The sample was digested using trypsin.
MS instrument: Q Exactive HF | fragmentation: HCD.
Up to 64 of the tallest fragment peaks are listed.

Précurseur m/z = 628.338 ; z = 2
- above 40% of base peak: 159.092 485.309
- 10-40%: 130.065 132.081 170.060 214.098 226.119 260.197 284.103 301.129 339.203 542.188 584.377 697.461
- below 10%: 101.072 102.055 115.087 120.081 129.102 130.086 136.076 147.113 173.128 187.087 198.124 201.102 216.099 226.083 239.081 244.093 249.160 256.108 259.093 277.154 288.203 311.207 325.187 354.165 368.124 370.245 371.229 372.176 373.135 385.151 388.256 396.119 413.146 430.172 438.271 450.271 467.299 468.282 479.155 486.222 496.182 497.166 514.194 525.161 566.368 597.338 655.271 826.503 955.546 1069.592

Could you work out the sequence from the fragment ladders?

The neutral mass of the precursor (m/z 628.338, 2+) is 1254.661 Da.

Reading the y ions from the C-terminus, with water plus a proton (19.018) as the start:
y1 147.113: +128.095 = K
y2 260.197: +113.084 = L/I
y3 388.256: +128.059 = Q
y4 485.309: +97.053 = P
y5 584.377: +99.068 = V
y6 697.461: +113.084 = L/I
y7 826.503: +129.042 = E
y8 955.546: +129.043 = E
y9 1069.592: +114.046 = N
MH+ minus the last y ion: 186.08 = W

b series, read from the N-terminus, beginning at a proton (1.007):
b2 301.129: +300.122 = a gap that could be H + Y, or N + W
b3 430.172: +129.043 = E

The sequence assigned to this spectrum is WNEEIVPQIK, and its computed mass is 1254.661 Da. The steps do not tell L from I, so the letters chosen there are not shown by the ladders.

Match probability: 99%
Peak labels: 101.072 [Q immonium]; 102.055 [E immonium]; 129.102 [y1-H2O]; 130.086 [y1-NH3]; 147.113 [y1]; 159.092 [W immonium]; 198.124 [PQ-CO internal]; 216.099 [NE-CO internal]; 226.083 [NE-H2O internal]; 226.119 [PQ internal]; 244.093 [NE internal]; 259.093 [EE internal]; 260.197 [y2]; 284.103 [b2-NH3]; 301.129 [b2]; 325.187 [VPQ internal]; 339.203 [PQI internal]; 354.165 [EEI-H2O internal]; 370.245 [y3-H2O]; 371.229 [y3-NH3]; 372.176 [EEI internal]; 373.135 [NEE internal]; 388.256 [y3]; 413.146 [b3-NH3]; 430.172 [b3]; 438.271 [IVPQ internal]; 467.299 [y4-H2O]; 468.282 [y4-NH3]; 485.309 [y4]; 486.222 [NEEI internal]; 542.188 [b4-NH3]; 584.377 [y5]; 655.271 [b5-NH3]; 697.461 [y6]; 826.503 [y7]; 955.546 [y8]; 1069.592 [y9]